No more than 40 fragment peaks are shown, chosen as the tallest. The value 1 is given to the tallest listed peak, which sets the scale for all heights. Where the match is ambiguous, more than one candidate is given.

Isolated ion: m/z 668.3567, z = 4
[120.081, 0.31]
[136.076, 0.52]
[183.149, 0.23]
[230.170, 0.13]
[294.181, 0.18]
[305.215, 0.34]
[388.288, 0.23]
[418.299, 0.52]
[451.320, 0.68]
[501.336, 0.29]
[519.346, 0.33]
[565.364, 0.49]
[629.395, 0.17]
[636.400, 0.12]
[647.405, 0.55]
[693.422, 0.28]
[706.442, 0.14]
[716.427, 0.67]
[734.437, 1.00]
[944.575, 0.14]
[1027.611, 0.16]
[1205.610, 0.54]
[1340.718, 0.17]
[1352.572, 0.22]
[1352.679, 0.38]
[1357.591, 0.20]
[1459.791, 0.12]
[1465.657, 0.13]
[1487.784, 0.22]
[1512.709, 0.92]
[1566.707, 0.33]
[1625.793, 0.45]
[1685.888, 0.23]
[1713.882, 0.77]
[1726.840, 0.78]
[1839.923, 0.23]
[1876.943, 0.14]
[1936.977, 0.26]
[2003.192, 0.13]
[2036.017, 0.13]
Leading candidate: (+304.21)-ITQSPLTIC(+57.02)FPEYTGANK(+304.21) with a sodium ion in place of a proton (+21.982 Da) (unlocalised)
Certainty: very likely, 90%
Peak labels:
734.437	b4
1512.709	y10
1726.840	y12
1713.882	b12
451.320	y1
716.427	b4-H2O
647.405	b3
1205.610	y8
136.076	Imm-Y
418.299	b1
565.364	y2
1625.793	y11
1352.679	y9
305.215	intact tag
519.346	b2
120.081	Imm-F
501.336	b2-H2O
693.422	y4
1936.977	y14
1839.923	y13
1685.888	a12
629.395	b3-H2O
1027.611	b7-H2O
944.575	b6
706.442	a4
1876.943	b13
636.400	y3

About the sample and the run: The material is from Rattus norvegicus. Peptides were produced with trypsin as the protease. The data come from Q Exactive HF.